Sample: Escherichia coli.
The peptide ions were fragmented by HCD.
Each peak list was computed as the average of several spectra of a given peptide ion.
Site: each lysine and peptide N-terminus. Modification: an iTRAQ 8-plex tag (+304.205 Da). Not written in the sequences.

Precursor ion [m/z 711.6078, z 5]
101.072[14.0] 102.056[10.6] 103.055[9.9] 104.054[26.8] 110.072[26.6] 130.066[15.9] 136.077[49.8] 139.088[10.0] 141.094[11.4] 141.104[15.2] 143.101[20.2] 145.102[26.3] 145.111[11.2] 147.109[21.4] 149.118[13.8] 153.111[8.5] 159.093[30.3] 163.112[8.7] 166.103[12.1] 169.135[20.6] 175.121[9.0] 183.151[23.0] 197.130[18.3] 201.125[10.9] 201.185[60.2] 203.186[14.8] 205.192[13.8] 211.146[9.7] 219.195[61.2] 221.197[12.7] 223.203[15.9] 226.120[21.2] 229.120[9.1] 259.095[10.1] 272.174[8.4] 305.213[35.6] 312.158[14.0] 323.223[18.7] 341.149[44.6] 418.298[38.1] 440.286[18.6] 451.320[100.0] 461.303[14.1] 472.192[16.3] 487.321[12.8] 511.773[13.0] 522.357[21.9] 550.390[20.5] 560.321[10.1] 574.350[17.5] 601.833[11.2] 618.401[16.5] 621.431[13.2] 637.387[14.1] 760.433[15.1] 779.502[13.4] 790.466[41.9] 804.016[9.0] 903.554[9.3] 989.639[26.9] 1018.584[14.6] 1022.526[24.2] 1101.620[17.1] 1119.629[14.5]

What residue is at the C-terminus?
K, lysine.

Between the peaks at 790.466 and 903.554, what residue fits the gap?
Subtraction gives 113.088, which matches the residue mass of leucine or isoleucine (L/I) (113.084).

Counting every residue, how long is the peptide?
Its length is 25 residues.

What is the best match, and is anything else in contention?
LSLGDLDTLMPQDMINAKPISAAVK [near certain, 99%]

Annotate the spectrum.
y1 at 451.320 | internal-PQD at 341.149 | b5 at 790.466 | b1 at 418.298 | intact tag at 305.213 | y7 at 989.639 | imm M at 104.054 | y2 at 550.390 | b8-H2O at 1101.620 | internal-NAK at 618.401 | internal-MPQD at 472.192 | b7 at 1018.584 | b8 at 1119.629 | imm Q at 101.072 | y5 at 779.502 | y3 at 621.431 | b2-H2O at 487.321 | b6 at 903.554 | y10 2+ at 804.016